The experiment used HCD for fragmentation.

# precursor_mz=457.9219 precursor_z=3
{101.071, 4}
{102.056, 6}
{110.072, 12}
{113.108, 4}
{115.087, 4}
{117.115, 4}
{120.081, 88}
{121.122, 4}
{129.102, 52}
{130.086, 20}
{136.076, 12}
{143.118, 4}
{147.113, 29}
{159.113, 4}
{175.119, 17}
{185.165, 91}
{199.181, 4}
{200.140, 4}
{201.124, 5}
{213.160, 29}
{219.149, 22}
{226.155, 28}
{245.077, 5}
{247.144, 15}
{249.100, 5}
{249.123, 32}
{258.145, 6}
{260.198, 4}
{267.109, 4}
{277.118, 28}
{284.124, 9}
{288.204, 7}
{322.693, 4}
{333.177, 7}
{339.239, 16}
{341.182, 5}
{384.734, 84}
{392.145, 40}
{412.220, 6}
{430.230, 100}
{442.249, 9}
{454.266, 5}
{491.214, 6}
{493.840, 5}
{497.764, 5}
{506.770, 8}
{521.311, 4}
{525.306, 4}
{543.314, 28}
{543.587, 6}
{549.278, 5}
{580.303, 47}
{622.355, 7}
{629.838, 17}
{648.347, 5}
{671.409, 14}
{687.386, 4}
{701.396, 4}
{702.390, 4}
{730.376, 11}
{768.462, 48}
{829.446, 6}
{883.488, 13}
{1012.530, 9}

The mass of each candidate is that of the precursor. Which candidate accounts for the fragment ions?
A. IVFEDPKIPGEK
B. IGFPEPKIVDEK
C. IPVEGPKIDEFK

Chosen: A (IVFEDPKIPGEK). Matched b and y ions stand at 15 for A, 2 for B and 2 for C.

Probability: 0.99
Labelled peaks: 102.056: imm E, 120.081: imm F, 129.102: y1-H2O, 130.086: y1-NH3, 147.113: y1, 185.165: a2, 213.160: b2, 219.149: int(VF-CO), 226.155: int(PK), 245.077: int(ED), 247.144: int(VF), 249.123: int(FE-CO), 258.145: y2-H2O, 277.118: int(FE), 284.124: int(PGE), 333.177: y3, 339.239: int(PKI), 341.182: int(DPK), 384.734: y7 2+, 392.145: int(FED), 412.220: y4-H2O, 430.230: y4, 442.249: y8 2+, 454.266: int(DPKI), 491.214: int(VFED), 497.764: y9-H2O 2+, 506.770: y9 2+, 525.306: y5-H2O, 543.314: y5, 580.303: y10 2+, 622.355: int(PKIPGE), 629.838: y11 2+, 671.409: y6, 768.462: y7, 829.446: b7, 883.488: y8, 1012.530: y9